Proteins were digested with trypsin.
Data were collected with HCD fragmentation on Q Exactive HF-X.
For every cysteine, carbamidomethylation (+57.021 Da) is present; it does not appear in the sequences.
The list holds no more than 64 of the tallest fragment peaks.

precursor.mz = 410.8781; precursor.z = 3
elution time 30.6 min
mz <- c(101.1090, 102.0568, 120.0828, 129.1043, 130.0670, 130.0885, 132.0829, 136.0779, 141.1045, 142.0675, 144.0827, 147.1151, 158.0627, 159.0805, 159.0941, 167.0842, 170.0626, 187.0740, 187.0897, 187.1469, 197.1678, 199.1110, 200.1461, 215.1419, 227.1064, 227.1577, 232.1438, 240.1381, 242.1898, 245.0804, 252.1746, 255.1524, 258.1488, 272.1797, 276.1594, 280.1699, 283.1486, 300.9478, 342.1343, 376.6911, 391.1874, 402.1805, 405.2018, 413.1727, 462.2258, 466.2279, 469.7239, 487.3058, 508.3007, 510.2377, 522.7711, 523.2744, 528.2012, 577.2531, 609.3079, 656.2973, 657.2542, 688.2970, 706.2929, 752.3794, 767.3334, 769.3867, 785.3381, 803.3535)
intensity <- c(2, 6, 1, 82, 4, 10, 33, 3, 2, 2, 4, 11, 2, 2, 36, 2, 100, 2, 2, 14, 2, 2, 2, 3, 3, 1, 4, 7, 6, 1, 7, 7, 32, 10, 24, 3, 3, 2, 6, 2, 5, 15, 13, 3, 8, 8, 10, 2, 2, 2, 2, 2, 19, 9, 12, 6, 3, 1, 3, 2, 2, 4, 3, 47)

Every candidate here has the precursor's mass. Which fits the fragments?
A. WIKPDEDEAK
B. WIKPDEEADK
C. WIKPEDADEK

Pick C, WIKPEDADEK. Matched ions (b and y): 8 for A, 8 for B and 10 for C.

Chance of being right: 99%
Assignments: 101.1090 = K immonium, 102.0568 = E immonium, 129.1043 = y1-H2O, 130.0885 = y1-NH3, 147.1151 = y1, 159.0805 = DA-CO internal, 159.0941 = W immonium, 187.0740 = DA internal, 187.0897 = y3-H2O^2, 199.1110 = PE-CO internal, 227.1064 = PE internal, 242.1898 = IK internal, 245.0804 = ED internal, 258.1488 = y2-H2O, 272.1797 = a2, 276.1594 = y2, 342.1343 = PED internal, 376.6911 = b6-NH3^2, 391.1874 = y3, 402.1805 = y7^2, 405.2018 = p-NH3^3, 413.1727 = PEDA internal, 462.2258 = y4, 466.2279 = y8^2, 469.7239 = b8-NH3^2, 508.3007 = b4-NH3, 522.7711 = y9^2, 523.2744 = y9^2 isotope, 528.2012 = PEDAD internal, 577.2531 = y5, 706.2929 = y6, 785.3381 = y7-H2O, 803.3535 = y7